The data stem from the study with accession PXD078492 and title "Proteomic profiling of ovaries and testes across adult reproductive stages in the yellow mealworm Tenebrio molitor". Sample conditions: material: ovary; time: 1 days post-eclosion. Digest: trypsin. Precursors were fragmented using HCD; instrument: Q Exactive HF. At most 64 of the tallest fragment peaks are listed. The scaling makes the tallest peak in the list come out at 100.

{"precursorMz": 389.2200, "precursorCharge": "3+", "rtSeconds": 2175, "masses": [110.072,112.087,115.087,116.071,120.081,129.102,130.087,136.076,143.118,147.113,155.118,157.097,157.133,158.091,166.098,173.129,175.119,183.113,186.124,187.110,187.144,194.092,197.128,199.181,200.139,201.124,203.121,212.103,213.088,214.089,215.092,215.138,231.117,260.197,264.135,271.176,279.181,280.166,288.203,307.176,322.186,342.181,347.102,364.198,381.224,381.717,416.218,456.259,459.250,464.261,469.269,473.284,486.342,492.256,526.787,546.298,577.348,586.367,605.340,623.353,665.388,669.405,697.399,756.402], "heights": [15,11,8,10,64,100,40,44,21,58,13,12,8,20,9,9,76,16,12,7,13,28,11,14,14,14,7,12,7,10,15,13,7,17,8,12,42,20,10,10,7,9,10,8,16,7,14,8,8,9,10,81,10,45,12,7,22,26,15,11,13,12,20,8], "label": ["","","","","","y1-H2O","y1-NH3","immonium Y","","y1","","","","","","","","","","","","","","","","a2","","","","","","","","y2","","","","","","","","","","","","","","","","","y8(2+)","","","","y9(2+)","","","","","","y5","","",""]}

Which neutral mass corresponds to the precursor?
1164.638 Da, the result of (m/z minus 1.00728) times 3.

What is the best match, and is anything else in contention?
LDSGKELYIK
Conf.: 99%

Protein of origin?
Heat shock protein 83 (GEV33_006628, A0A8J6HLF6), residues 63 to 72; the same sequence is also encoded elsewhere (other genes: 1).